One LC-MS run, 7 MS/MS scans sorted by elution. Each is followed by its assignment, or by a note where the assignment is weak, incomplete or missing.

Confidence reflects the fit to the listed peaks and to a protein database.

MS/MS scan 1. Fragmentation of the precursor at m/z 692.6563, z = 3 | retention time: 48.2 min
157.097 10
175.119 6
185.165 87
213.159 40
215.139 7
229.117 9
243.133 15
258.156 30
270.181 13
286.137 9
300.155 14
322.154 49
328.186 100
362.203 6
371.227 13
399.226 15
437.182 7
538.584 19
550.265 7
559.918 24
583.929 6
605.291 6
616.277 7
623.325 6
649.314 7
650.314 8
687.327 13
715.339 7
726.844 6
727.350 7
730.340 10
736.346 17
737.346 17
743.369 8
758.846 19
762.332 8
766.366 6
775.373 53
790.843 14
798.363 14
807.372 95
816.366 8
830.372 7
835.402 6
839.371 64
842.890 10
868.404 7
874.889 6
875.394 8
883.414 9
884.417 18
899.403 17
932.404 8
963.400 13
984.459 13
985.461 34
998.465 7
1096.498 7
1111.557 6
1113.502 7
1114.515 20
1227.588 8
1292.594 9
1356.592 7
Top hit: VLDAPGGGSMLVM(diox)EHLDM(ox)R, probability 50% / VLDAPGGGSM(diox)LVMEHLDM(ox)R, probability 35%
Observed mass: 2074.947 Da
Labelled peaks (top candidate):
175.12 → y1
185.17 → a2
213.16 → b2
229.12 → int LD
258.16 → y2-CH4SO
300.16 → int LDA
322.15 → y2
328.19 → b3
371.23 → a4
399.23 → b4
437.18 → y3
550.27 → y4
623.33 → y5-CH4SO
687.33 → y5
730.34 → y13-CH4SO²⁺
758.85 → y14-CH4SO²⁺
762.33 → y13²⁺
790.84 → y14²⁺
798.36 → y6-H2O
807.37 → y15-CH4SO²⁺
816.37 → y6
830.37 → y15-H2O²⁺
839.37 → y15²⁺
842.89 → y16-CH4SO²⁺
874.89 → y16²⁺
875.39 → y16²⁺ 13C
932.40 → y17²⁺

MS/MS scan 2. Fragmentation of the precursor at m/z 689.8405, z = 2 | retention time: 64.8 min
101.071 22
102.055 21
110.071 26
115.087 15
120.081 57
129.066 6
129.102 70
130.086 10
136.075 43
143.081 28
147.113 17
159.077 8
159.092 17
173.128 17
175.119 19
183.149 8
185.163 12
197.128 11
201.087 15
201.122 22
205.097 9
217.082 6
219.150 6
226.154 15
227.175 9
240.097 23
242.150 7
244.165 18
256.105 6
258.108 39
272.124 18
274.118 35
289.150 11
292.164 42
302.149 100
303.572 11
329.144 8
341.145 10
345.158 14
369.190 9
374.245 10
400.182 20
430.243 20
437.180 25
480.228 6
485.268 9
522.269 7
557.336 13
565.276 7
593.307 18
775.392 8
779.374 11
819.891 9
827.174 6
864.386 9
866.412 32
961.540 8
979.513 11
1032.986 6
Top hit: AAEQISWYKPW, probability 99%
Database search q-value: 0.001
Observed mass: 1377.666 Da
Peptide ends: one end was not made by the enzyme
Labelled peaks:
101.07 → immonium Q
102.06 → immonium E
115.09 → a2
136.08 → immonium Y
143.08 → b2
159.09 → immonium W
205.10 → y1
272.12 → b3
302.15 → y2
329.14 → int AEQ
400.18 → b4
430.24 → y3
437.18 → int SWY
565.28 → int SWYK
593.31 → y4
779.37 → y5
866.41 → y6
979.51 → y7

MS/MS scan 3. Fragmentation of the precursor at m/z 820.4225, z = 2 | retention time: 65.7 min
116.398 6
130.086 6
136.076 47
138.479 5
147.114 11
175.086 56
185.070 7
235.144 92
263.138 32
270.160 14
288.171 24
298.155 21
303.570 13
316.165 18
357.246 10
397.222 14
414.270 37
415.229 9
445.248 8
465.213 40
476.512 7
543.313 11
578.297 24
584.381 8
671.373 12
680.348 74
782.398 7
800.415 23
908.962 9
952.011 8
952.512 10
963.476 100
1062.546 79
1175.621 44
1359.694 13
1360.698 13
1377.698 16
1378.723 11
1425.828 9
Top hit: YVW(ox)LVYEQEGPLK, probability 90%
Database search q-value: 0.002
Observed mass: 1638.830 Da
Labelled peaks:
130.09 → y1-NH3
136.08 → immonium Y
147.11 → y1
235.14 → a2
263.14 → b2
288.17 → int W(ox)L-CO
316.17 → int W(ox)L
357.25 → y3
414.27 → y4
465.21 → b3
543.31 → y5
578.30 → b4
671.37 → y6
680.35 → y11-H2O²⁺
782.40 → y7-H2O
800.42 → y7
963.48 → y8
1062.55 → y9
1175.62 → y10
1359.69 → y11-H2O
1360.70 → y11-H2O 13C
1377.70 → y11

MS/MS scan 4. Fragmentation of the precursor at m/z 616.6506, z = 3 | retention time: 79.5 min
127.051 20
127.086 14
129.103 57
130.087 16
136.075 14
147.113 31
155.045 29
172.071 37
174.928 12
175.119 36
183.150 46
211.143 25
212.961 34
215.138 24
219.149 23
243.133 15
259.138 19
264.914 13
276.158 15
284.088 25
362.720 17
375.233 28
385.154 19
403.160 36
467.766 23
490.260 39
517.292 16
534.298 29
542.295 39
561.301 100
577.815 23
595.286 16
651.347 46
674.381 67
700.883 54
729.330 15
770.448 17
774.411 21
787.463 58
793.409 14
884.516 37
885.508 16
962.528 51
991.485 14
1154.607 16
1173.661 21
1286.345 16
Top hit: GNEFVFSHLW(diox)PLIEK, probability 80%
Observed mass: 1846.930 Da
Labelled peaks:
129.10 → y1-H2O
130.09 → y1-NH3
147.11 → y1
155.05 → b2-NH3
172.07 → b2
276.16 → y2
284.09 → b3-NH3
534.30 → y8²⁺
542.30 → int LW(diox)PL
577.82 → y9²⁺
651.35 → y10²⁺
700.88 → y11²⁺
774.41 → y12²⁺
1154.61 → y9

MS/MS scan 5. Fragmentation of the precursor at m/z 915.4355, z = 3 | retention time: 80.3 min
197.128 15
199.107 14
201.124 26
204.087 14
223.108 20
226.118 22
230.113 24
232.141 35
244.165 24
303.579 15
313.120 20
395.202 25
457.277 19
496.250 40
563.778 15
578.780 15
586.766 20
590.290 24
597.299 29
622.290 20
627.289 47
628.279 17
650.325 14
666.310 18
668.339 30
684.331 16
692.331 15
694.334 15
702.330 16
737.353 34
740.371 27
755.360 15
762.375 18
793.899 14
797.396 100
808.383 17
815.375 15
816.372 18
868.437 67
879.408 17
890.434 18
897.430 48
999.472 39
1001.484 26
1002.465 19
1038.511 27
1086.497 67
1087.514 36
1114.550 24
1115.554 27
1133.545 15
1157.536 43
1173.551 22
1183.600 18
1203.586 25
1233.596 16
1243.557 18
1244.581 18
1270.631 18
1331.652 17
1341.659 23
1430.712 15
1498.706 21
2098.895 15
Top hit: SAAPGGGSVAAASAAM(ox)GAALASMAGLMTYGR isolated at M+2, probability 99%
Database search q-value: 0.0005
Observed mass: 2743.285 Da (M+2 peak)
Labelled peaks:
226.12 → int APG
230.11 → b3
232.14 → y2
395.20 → y3
496.25 → y4
627.29 → y5
666.31 → b9-H2O
684.33 → b9
737.35 → b10-H2O
740.37 → y6
755.36 → b10
797.40 → y7
808.38 → b11-H2O
868.44 → y8
897.43 → b12
999.47 → y9
1086.50 → y10
1157.54 → y11
1270.63 → y12
1341.66 → y13

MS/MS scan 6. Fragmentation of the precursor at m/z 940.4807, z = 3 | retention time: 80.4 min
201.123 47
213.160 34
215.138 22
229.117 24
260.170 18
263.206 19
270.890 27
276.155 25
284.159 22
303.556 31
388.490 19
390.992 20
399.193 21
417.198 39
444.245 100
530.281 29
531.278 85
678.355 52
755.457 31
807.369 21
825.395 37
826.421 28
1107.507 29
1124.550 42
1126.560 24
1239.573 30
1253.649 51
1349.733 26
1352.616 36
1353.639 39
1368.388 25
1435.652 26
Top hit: STLDIYGKIN(deam)FLVNNGGGQFFSPAEK isolated at M+2, probability 70% / STLDIYGKINFLVNNGGGQFFSPAEK isolated at M+3, probability 15%
Observed mass: 2818.420 Da (M+2 peak)
Labelled peaks (top candidate):
201.12 → int LD-CO
213.16 → int LV
215.14 → int TL
229.12 → int LD
276.16 → y2
284.16 → b3-H2O
399.19 → b4-H2O
417.20 → b4
444.25 → y4
530.28 → b5
531.28 → y5
678.36 → y6
1107.51 → y11-NH3
1124.55 → y11
1253.65 → b11
1352.62 → y13

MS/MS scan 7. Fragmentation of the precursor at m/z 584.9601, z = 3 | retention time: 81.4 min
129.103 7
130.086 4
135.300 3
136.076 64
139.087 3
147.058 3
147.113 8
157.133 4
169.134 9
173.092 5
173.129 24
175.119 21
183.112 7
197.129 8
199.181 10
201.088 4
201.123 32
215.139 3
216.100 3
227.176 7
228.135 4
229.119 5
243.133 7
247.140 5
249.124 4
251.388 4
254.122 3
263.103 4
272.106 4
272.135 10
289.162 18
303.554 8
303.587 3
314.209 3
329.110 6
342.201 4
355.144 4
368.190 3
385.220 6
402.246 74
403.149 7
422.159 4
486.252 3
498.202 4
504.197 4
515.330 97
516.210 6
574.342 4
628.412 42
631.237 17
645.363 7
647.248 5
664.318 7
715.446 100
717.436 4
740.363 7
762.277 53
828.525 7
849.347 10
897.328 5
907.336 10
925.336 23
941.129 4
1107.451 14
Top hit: MPC(pam)TE(me)DYLSLILNR, probability 85%
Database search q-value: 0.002
Observed mass: 1751.858 Da
Labelled peaks:
136.08 → immonium Y
173.13 → int LS-CO
175.12 → y1
183.11 → int LS-H2O
199.18 → int LI-CO
201.12 → int LS
227.18 → int LI
228.14 → int LN
272.11 → int PC(pam)
272.14 → y2-NH3
289.16 → y2
314.21 → int LSL
385.22 → y3-NH3
402.25 → y3
403.15 → b3
422.16 → int E(me)DY
504.20 → b4
515.33 → y4
516.21 → int PC(pam)TE(me)
628.41 → y5
631.24 → int PC(pam)TE(me)D
647.25 → b5
715.45 → y6
762.28 → b6
828.53 → y7
907.34 → b7-H2O
925.34 → b7
1107.45 → b9-H2O

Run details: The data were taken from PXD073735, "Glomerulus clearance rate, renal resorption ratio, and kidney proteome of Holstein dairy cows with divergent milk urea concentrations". The sample originates from Bos taurus. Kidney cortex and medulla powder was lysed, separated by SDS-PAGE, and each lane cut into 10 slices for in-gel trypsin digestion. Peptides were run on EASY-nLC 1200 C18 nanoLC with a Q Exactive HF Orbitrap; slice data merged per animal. Sample details: strain: German Holstein; material: kidney cortex and medulla; medium: total mixed ration, 15% crude protein. Proteins were subjected to digestion with trypsin. The mass spectrometer used for acquisition was Q Exactive HF.